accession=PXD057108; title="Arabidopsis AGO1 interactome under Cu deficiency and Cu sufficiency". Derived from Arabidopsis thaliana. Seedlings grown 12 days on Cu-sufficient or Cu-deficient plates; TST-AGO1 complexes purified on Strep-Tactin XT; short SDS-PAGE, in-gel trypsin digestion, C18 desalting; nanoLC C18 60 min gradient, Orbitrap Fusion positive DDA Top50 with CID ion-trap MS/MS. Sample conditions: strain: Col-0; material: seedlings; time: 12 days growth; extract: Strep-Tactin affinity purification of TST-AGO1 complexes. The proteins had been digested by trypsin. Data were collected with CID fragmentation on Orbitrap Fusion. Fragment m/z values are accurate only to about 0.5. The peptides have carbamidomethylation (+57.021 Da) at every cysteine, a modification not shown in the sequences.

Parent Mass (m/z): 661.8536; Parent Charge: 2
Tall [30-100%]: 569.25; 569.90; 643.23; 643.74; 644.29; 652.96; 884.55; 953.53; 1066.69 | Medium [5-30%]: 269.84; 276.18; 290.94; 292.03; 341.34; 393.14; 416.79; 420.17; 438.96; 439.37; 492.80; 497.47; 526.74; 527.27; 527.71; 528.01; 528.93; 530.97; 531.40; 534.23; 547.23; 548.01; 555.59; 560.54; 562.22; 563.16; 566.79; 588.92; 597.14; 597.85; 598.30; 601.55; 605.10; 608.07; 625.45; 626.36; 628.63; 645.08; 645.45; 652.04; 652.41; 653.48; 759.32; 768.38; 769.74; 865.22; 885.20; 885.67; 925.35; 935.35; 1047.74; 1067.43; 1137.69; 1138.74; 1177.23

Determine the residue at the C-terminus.
It is lysine (K).

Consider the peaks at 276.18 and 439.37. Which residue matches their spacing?
gap=163.19; residue=tyrosine (Y); residue mass=163.06

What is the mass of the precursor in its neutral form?
Applying (m/z − 1.00728) × 2 yields 1321.693 Da.

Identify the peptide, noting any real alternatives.
GKAIGKDVDYEK, probability 0.99

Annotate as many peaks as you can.
y2 (276.18); y3 (439.37); b6 (555.59); y10 2+ (569.25); b7-H2O (652.41); parent-H2O 2+ (652.96); y6 (768.38); b8 (769.74); b9 (884.55); y8-H2O (935.35); y8 (953.53); b10 (1047.74); y9 (1066.69); y10 (1137.69); y10 M+1 (1138.74)

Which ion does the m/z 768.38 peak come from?
m/z 768.38 is labelled y6, which refers to the last 6 residues (DVDYEK), charge 1+.